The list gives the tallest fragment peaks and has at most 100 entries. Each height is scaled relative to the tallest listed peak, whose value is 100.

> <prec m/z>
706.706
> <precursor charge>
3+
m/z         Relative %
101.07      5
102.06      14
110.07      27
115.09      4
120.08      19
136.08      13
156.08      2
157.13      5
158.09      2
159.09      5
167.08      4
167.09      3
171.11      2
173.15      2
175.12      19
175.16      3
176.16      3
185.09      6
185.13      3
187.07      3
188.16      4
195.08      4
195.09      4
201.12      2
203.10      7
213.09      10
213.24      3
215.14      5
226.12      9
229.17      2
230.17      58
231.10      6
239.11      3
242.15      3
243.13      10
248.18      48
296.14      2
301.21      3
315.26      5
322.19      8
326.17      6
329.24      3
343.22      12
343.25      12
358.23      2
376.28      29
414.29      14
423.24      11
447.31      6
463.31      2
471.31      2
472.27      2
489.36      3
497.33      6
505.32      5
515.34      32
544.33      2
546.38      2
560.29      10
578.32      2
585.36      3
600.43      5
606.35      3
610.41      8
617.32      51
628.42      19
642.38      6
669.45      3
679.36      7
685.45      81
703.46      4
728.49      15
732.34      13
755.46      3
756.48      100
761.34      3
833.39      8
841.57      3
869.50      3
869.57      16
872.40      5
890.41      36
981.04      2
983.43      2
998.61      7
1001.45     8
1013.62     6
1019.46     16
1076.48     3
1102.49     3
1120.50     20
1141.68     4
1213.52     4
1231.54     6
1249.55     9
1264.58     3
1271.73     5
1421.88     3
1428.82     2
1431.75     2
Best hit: (tmt)-LATLGALETEGTDGHTFR (secure, 99%)
PTMs: a TMT 6/10/11-plex tag on the N-terminus
Formula: C89[13C]4H149N24[15N]O31
Calculated monoisotopic mass: 2117.0956 Da
Taxon: Homo sapiens
Observed mass: 2117.096 Da
Stretches of unproven order: none
Peak identities: 102.06 imm E, 110.07 imm H, 120.08 imm F, 157.13 internal-AL-CO, 158.09 y1-NH3, 167.09 internal-GH-CO, 171.11 internal-LG, 175.12 y1, 185.13 internal-AL, 187.07 internal-EG, 195.09 internal-GH, 203.10 internal-ET-CO, 213.09 internal-ET-H2O, 215.14 internal-TL, 230.17 intact tag, 231.10 internal-ET, 239.11 internal-HT, 242.15 internal-LGA, 243.13 internal-LE, 296.14 internal-GHT, 315.26 a1, 322.19 y2, 343.25 b1, 414.29 b2, 423.24 y3, 497.33 b3-H2O, 515.34 b3, 560.29 y4, 600.43 a4, 610.41 b4-H2O, 617.32 y5, 628.42 b4, 685.45 b5, 728.49 a6, 732.34 y6, 756.48 b6, 833.39 y7, 841.57 a7, 869.57 b7, 872.40 y8-H2O, 890.41 y8, 998.61 b8, 1001.45 y9-H2O, 1019.46 y9, 1102.49 y10-H2O, 1120.50 y10, 1231.54 y11-H2O, 1249.55 y11

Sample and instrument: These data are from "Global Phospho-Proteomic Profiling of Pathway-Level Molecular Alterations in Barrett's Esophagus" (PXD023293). Sampled organism(s): Homo sapiens. Experimental condition: material: esophageal biopsy; multiplexed: Barrett's esophagus, paired adjacent normal and non-Barrett's control biopsies. The proteins were cleaved with trypsin. The spectra were recorded on Q Exactive HF-X. Fragment peaks have been charge-reduced to 1+ wherever their charge could be determined.